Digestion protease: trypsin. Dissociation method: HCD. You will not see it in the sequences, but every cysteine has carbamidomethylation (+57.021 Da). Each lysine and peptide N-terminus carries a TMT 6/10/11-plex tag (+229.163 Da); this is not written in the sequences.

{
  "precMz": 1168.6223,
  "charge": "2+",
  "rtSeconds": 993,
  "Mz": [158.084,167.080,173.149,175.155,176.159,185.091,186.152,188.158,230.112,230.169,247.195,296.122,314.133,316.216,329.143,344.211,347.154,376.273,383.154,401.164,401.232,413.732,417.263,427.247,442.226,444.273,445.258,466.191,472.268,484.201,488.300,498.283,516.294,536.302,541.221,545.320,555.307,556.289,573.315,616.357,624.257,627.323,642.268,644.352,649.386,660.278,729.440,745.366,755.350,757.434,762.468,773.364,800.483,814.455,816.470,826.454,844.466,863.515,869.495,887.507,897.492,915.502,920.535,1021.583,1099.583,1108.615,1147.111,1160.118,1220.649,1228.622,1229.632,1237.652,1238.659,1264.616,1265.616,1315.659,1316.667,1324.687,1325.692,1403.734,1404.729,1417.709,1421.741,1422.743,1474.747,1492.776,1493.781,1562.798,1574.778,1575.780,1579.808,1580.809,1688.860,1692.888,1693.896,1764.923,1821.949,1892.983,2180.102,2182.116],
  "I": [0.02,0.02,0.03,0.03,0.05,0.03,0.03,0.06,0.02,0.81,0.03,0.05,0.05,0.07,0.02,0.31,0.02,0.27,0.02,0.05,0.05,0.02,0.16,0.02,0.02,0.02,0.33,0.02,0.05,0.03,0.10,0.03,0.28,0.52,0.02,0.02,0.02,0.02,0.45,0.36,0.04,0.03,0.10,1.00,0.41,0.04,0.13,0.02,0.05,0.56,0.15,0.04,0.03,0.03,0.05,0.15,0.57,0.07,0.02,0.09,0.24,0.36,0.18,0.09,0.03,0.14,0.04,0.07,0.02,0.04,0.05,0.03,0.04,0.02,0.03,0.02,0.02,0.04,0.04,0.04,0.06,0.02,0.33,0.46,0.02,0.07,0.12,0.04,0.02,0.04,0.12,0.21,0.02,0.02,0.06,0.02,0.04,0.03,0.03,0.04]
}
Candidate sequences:
1) NTAGAISAPSESTGTIICK [confident, 99%]
Mods: only the fixed ones; Chemical formula: C93[13C]8H172N24[15N]2O34S; Monoisotopic mass: 2335.2459 Da; Error: -6.8 ppm; Intensity explained: 88%; Bonds covered: 18 of 18; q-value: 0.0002; Neutral mass: 2335.230 Da
Peak labels:
* 376.273 = y1 +K
* 536.302 = y2 +C
* 649.386 = y3 +I
* 762.468 = y4 +I
* 863.515 = y5 +T
* 920.535 = y6 +G
* 1021.583 = y7 +T
* 1108.615 = y8 +S
* 1237.652 = y9 +E
* 1324.687 = y10 +S
* 1421.741 = y11 +P
* 1492.776 = y12 +A
* 1579.808 = y13 +S
* 1692.888 = y14 +I
* 344.211 = b1 +N
* 445.258 = b2 +T
* 516.294 = b3 +A
* 573.315 = b4 +G
* 644.352 = b5 +A
* 757.434 = b6 +I
* 844.466 = b7 +S
* 915.502 = b8 +A
* 1099.583 = b10 +PS
* 1228.622 = b11 +E
* 1315.659 = b12 +S
* 1574.778 = b15 +TGT
* 1403.734 = y11-18
* 427.247 = b2-18
* 498.283 = b3-18
* 555.307 = b4-18
* 556.289 = b4-17
* 627.323 = b5-17
* 826.454 = b7-18
* 897.492 = b8-18
* 316.216 = a1
* 417.263 = a2
* 488.300 = a3
* 545.320 = a4
* 616.357 = a5
* 729.440 = a6
* 816.470 = a7
* 887.507 = a8
* 1160.118 = precursor-17(2+)
* 167.080 = PS-18 internal
* 185.091 = PS internal
* 230.112 = TAG internal
* 296.122 = PSE-18 internal
* 314.133 = PSE internal
* 347.154 = STGT internal
* 401.164 = PSES internal
* 230.169 = tag ion
* 1229.632 = b11 13C
* 1238.659 = y9 13C
* 1316.667 = b12 13C
* 1325.692 = y10 13C
* 1404.729 = y11-18 13C
* 1422.743 = y11 13C
* 1493.781 = y12 13C
* 1580.809 = y13 13C